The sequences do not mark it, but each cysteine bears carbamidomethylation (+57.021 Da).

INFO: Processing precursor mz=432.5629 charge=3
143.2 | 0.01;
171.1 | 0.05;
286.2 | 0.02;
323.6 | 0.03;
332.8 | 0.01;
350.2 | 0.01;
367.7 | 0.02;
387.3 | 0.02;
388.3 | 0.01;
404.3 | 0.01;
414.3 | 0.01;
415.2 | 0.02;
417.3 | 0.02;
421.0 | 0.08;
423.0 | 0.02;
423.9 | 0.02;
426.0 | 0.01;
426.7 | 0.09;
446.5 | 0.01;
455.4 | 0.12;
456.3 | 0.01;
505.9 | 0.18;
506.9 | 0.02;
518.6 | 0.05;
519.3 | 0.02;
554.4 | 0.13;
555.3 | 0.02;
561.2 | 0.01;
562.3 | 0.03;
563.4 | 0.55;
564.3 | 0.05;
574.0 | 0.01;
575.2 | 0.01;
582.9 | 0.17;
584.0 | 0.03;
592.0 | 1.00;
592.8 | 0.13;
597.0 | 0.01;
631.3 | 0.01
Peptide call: LGDTPLHSAAWK
Estimated probability: 99%
Alternative assignments: -
Molecular formula: C59H90N16O17
Monoisotopic mass: 1294.6670 Da
Precursor error: -0.1 ppm
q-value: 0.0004
Residues the ladder does not order: P5-H7, S8-K12
Peak annotations:
143.2 | 0.01 none;
171.1 | 0.05 b2;
286.2 | 0.02 b3;
323.6 | 0.03 none;
332.8 | 0.01 none;
350.2 | 0.01 none;
367.7 | 0.02 none;
387.3 | 0.02 none;
388.3 | 0.01 none;
404.3 | 0.01 none;
414.3 | 0.01 none;
415.2 | 0.02 none;
417.3 | 0.02 none;
421.0 | 0.08 none;
423.0 | 0.02 none;
423.9 | 0.02 none;
426.0 | 0.01 none;
426.7 | 0.09 precursor-H2O+++;
446.5 | 0.01 none;
455.4 | 0.12 y8++;
456.3 | 0.01 none;
505.9 | 0.18 y9++;
506.9 | 0.02 none;
518.6 | 0.05 none;
519.3 | 0.02 none;
554.4 | 0.13 y10-H2O++;
555.3 | 0.02 none;
561.2 | 0.01 none;
562.3 | 0.03 y5;
563.4 | 0.55 y10++;
564.3 | 0.05 none;
574.0 | 0.01 none;
575.2 | 0.01 none;
582.9 | 0.17 y11-H2O++;
584.0 | 0.03 none;
592.0 | 1.00 y11++;
592.8 | 0.13 none;
597.0 | 0.01 none;
631.3 | 0.01 none

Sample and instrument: The sample is from Magallana gigas. Sample details: material: gill mitochondria; extract: phosphoprotein-enriched mitochondrial proteins. Cleaved with trypsin. Fragment m/z values are accurate only to about 0.5.